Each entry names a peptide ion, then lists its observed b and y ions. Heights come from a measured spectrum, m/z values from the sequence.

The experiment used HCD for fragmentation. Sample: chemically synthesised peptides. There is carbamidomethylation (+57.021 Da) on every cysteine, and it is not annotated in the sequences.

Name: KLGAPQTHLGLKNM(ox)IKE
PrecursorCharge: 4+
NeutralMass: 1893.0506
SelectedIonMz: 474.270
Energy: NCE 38
mz_array: [148.060, 242.186, 276.155, 299.208, 370.245, 389.239, 389.710, 400.225, 417.235, 467.298, 473.777, 474.763, 476.594, 502.288, 508.945, 531.305, 536.275, 558.830, 589.326, 595.356, 599.834, 696.404, 762.914, 778.413, 798.432, 826.943, 833.463, 891.497, 948.518, 1003.568, 1061.602, 1116.652, 1198.661, 1299.709]
intensity_array: [663, 329, 999, 61, 389, 170, 40, 46, 128, 104, 55, 92, 19, 117, 424, 104, 136, 52, 20, 98, 123, 108, 226, 133, 22, 59, 35, 32, 200, 32, 107, 30, 57, 24]
ann: ["y1", "b2", "y2", "b3", "b4", "y3", "y6^2+", "y10^3+", "b8^2+", "b5", "b9^2+", "y8^2+", "y12^3+", "b10^2+", "y13^3+", "y9^2+", "y4", "b11^2+", "y16^3+", "b6", "y10^2+", "b7", "y13^2+", "y6", "y14^2+", "y15^2+", "b8", "y7", "y8", "b10", "y9", "b11", "y10", "y11"]

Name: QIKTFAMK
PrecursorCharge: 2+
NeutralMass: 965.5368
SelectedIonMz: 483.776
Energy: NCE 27
mz_array: [147.113, 242.150, 278.153, 345.203, 349.190, 363.204, 370.245, 410.723, 419.746, 471.293, 496.259, 597.307, 618.361, 689.398, 725.401, 820.439, 838.486]
intensity_array: [960, 111, 442, 7, 214, 180, 11, 66, 62, 10, 297, 661, 14, 86, 999, 113, 88]
ann: ["y1", "b2", "y2", "b6^2+", "y3", "y6^2+", "b3", "b7^2+", "y7^2+", "b4", "y4", "y5", "b5", "b6", "y6", "b7", "y7"]

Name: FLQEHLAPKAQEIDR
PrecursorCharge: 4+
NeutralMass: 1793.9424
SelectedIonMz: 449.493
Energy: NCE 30
mz_array: [175.119, 261.160, 290.146, 328.164, 330.669, 366.188, 389.218, 403.230, 420.224, 426.570, 430.235, 469.584, 478.762, 512.271, 514.280, 518.261, 532.273, 549.965, 570.822, 639.352, 655.320, 660.331, 703.873, 731.368, 767.902, 768.404, 839.441, 859.463, 956.516, 1027.553, 1140.637]
intensity_array: [318, 113, 86, 27, 21, 33, 19, 226, 32, 375, 172, 104, 999, 232, 656, 10, 461, 915, 268, 345, 51, 386, 344, 608, 74, 64, 26, 113, 243, 120, 38]
ann: ["y1", "b2", "y2", "b5^2+", "y5^2+", "y6^2+", "b3", "y3", "b7^2+", "y11^3+", "y7^2+", "y12^3+", "y8^2+", "y13^3+", "y9^2+", "b4", "y4", "y14^3+", "y10^2+", "y11^2+", "b5", "y5", "y12^2+", "y6", "y13^2+", "b6", "b7", "y7", "y8", "y9", "y10"]

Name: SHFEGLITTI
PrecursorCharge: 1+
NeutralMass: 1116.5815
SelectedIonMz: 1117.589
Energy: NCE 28
mz_array: [225.098, 372.167, 501.209, 558.231, 671.315, 784.399, 885.446, 986.494]
intensity_array: [194, 238, 295, 324, 999, 788, 313, 215]
ann: ["b2", "b3", "b4", "b5", "b6", "b7", "b8", "b9"]

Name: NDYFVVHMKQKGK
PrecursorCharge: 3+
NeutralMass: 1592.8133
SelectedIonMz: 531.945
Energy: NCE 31
mz_array: [147.113, 204.134, 230.077, 332.229, 360.215, 393.140, 428.745, 460.288, 478.279, 527.813, 540.209, 588.383, 601.347, 682.879, 695.850, 719.423, 740.392, 856.482, 955.551, 1054.619]
intensity_array: [202, 130, 391, 55, 21, 149, 265, 55, 299, 647, 20, 84, 999, 653, 18, 128, 248, 153, 75, 21]
ann: ["y1", "y2", "b2", "y3", "y6^2+", "b3", "y7^2+", "y4", "y8^2+", "y9^2+", "b4", "y5", "y10^2+", "y11^2+", "b11^2+", "y6", "y12^2+", "y7", "y8", "y9"]

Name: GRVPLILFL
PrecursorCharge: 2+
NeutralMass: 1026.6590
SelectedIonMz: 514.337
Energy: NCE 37
mz_array: [132.102, 214.130, 262.171, 279.170, 313.198, 318.713, 392.254, 410.251, 523.335, 636.419, 749.503, 896.572]
intensity_array: [95, 51, 15, 320, 76, 26, 8, 8, 390, 999, 642, 70]
ann: ["y1", "b2", "b5^2+", "y2", "b3", "b6^2+", "y3", "b4", "b5", "b6", "b7", "b8"]

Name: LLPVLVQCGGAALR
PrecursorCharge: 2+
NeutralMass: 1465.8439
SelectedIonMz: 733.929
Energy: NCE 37
mz_array: [175.119, 227.175, 288.203, 324.228, 359.240, 423.297, 487.299, 544.320, 620.845, 704.351, 832.409, 931.478, 1044.562, 1143.630, 1240.683]
intensity_array: [270, 135, 43, 50, 42, 92, 41, 217, 100, 468, 986, 999, 950, 240, 512]
ann: ["y1", "b2", "y2", "b3", "y3", "b4", "y5", "y6", "y12^2+", "y7", "y8", "y9", "y10", "y11", "y12"]

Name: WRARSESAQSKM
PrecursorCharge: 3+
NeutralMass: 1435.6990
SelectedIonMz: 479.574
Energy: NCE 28
mz_array: [150.058, 278.153, 285.667, 326.160, 365.185, 393.704, 437.220, 472.738, 536.768, 547.767, 564.281, 580.284, 625.817, 644.331, 651.313]
intensity_array: [263, 55, 10, 10, 23, 29, 22, 104, 711, 22, 12, 999, 7, 698, 14]
ann: ["y1", "y2", "b4^2+", "y6^2+", "y3", "b6^2+", "b7^2+", "b8^2+", "b9^2+", "y10^2+", "y5", "b10^2+", "y11^2+", "b11^2+", "y6"]

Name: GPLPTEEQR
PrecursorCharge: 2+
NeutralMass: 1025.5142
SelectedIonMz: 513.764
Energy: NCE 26
mz_array: [155.081, 175.119, 268.166, 303.178, 365.218, 380.185, 432.220, 436.727, 466.266, 485.254, 561.263, 662.310, 724.351, 759.363, 872.447]
intensity_array: [331, 7, 176, 27, 8, 441, 18, 47, 1, 11, 26, 60, 2, 999, 87]
ann: ["b2", "y1", "b3", "y2", "b4", "y6^2+", "y3", "y7^2+", "b5", "y8^2+", "y4", "y5", "b7", "y6", "y7"]

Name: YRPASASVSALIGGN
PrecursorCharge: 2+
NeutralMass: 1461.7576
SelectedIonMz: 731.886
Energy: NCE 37
mz_array: [133.061, 190.082, 247.104, 320.172, 360.188, 367.185, 416.719, 460.235, 473.272, 488.262, 495.754, 552.296, 575.294, 646.331, 733.363, 832.431, 919.463, 990.500, 1103.584, 1216.668, 1273.690, 1330.711]
intensity_array: [527, 220, 284, 141, 113, 82, 51, 141, 23, 18, 57, 30, 39, 146, 279, 123, 132, 999, 790, 119, 60, 35]
ann: ["y1", "y2", "y3", "b2", "y4", "b7^2+", "b8^2+", "b9^2+", "y5", "b4", "b10^2+", "b11^2+", "b5", "b6", "b7", "b8", "b9", "b10", "b11", "b12", "b13", "b14"]

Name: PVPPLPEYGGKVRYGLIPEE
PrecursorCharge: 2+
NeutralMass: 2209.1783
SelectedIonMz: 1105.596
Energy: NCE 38
mz_array: [148.060, 197.128, 277.103, 294.181, 374.156, 391.234, 487.240, 853.941, 910.483, 959.009, 976.510, 1007.520, 1007.536, 1075.578, 1260.695, 1317.716, 1480.779, 1609.822, 1706.875, 1819.959, 1917.012]
intensity_array: [27, 339, 107, 74, 879, 52, 62, 92, 21, 39, 83, 478, 478, 81, 109, 346, 374, 108, 999, 96, 175]
ann: ["y1", "b2", "y2", "b3", "y3", "b4", "y4", "y15^2+", "y16^2+", "y17^2+", "y8", "b10", "y18^2+", "y9", "y11", "y12", "y13", "y14", "y15", "y16", "y17"]

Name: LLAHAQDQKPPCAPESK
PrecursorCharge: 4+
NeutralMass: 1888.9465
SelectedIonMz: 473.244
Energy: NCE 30
mz_array: [147.113, 227.175, 230.624, 234.145, 363.187, 394.684, 439.230, 443.210, 460.240, 507.258, 531.277, 531.588, 555.267, 571.287, 592.961, 628.801, 691.308, 692.830, 715.864, 728.348, 788.361, 796.878, 832.396, 885.413]
intensity_array: [228, 112, 36, 523, 41, 81, 44, 999, 278, 101, 112, 437, 825, 163, 821, 48, 82, 84, 145, 333, 232, 75, 55, 756]
ann: ["y1", "b2", "y4^2+", "y2", "y3", "y7^2+", "b8^2+", "y8^2+", "y4", "y9^2+", "y5", "y14^3+", "y15^3+", "y10^2+", "y16^3+", "y11^2+", "y6", "y12^2+", "b13^2+", "y13^2+", "y7", "y14^2+", "y15^2+", "y8"]

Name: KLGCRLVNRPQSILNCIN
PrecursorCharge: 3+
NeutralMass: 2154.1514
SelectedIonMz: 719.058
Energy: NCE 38
mz_array: [133.061, 242.186, 299.208, 549.322, 615.340, 661.877, 705.393, 761.935, 818.477, 827.492, 875.499, 941.535, 955.514]
intensity_array: [944, 60, 26, 68, 69, 41, 209, 390, 372, 97, 999, 868, 137]
ann: ["y1", "b2", "b3", "b9^2+", "b5", "b11^2+", "b12^2+", "b13^2+", "b14^2+", "b7", "b15^2+", "b8", "b16^2+"]